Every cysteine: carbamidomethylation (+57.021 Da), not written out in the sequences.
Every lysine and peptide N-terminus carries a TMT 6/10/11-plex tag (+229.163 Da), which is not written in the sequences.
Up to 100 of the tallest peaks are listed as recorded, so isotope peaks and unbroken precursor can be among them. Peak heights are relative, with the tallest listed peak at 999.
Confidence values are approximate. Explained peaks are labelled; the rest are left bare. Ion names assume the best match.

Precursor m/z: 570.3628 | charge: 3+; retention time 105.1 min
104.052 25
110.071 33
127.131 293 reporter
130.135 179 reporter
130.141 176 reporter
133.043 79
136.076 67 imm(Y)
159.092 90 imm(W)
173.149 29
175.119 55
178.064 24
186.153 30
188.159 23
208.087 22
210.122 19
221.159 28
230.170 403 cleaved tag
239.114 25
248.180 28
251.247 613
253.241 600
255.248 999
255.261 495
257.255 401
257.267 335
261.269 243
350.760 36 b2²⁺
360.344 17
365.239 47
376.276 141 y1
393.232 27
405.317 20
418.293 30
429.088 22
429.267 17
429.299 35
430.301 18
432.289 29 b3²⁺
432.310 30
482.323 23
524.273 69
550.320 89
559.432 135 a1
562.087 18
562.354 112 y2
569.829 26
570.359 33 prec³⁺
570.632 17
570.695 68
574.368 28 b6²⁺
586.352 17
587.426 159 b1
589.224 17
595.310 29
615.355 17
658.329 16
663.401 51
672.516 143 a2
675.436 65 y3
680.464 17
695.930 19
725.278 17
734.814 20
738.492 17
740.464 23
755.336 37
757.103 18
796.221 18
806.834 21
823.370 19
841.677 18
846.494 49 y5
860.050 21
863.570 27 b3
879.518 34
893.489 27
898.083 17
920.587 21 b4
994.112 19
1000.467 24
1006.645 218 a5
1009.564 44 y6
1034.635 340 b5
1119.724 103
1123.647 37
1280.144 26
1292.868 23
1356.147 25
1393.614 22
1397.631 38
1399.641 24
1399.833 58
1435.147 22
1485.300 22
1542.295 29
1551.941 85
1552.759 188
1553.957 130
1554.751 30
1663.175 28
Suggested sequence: KIYGNLWK (99%)
Mass error: +1.2 ppm
Share of listed intensity explained: 31%
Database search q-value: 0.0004
Precursor neutral mass: 1708.067 Da

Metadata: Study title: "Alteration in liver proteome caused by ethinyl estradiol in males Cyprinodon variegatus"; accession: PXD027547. Sample source (organism): Cyprinodon variegatus. Recorded for this sample: run type: fraction series; material: liver; sex: male; TMT mix: 5 ethinyl estradiol 100 ng/L pools and 5 solvent control (DMSO) pools; time: 7 days exposure. Protease for the digest: trypsin. The peptides were measured on LTQ Orbitrap Elite.